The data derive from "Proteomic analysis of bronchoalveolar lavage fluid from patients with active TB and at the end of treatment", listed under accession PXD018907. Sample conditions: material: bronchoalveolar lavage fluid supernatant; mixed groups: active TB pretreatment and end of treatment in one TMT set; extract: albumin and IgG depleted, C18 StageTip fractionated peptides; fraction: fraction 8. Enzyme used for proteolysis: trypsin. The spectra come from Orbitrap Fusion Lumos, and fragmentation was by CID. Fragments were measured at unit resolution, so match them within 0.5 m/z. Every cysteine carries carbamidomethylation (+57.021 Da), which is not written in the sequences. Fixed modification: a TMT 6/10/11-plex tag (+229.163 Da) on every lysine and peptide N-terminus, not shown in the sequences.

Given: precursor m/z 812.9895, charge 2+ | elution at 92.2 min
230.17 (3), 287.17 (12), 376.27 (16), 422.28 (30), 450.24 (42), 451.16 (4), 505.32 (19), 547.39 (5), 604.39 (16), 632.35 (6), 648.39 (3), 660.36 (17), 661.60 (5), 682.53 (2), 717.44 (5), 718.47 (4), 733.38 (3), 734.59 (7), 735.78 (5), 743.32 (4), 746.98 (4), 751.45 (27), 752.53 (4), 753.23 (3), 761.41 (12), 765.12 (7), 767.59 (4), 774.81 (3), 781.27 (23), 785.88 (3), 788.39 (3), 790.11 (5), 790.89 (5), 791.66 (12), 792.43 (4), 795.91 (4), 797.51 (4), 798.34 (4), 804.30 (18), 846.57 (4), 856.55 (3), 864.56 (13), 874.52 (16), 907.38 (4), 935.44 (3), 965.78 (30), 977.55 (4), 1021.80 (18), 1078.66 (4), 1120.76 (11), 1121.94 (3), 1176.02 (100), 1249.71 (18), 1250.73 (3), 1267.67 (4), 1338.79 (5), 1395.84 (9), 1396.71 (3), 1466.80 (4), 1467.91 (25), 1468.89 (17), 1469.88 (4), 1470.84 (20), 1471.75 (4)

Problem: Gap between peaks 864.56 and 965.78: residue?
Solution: The match is threonine (T): gap 101.22, residue mass 101.05.

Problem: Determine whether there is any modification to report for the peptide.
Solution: No, none.

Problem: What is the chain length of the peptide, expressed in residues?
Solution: It contains 10 residues.

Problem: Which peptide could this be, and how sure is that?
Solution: GYPITLFVEK (confident)

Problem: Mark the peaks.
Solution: b1 = 287.17; y1 = 376.27; a2 = 422.28; b2 = 450.24; b2+i = 451.16; y2 = 505.32; b3 = 547.39; y3 = 604.39; a4 = 632.35; b4 = 660.36; y4 = 751.45; y4+i = 752.53; b5 = 761.41; precursor-H2O(2+) = 804.30; b6-H2O = 856.55; y5 = 864.56; b6 = 874.52; y6 = 965.78; y7 = 1078.66; b8 = 1120.76; b8+i = 1121.94; b9 = 1249.71; b9+i = 1250.73; y9 = 1338.79

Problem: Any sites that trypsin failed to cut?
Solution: None present.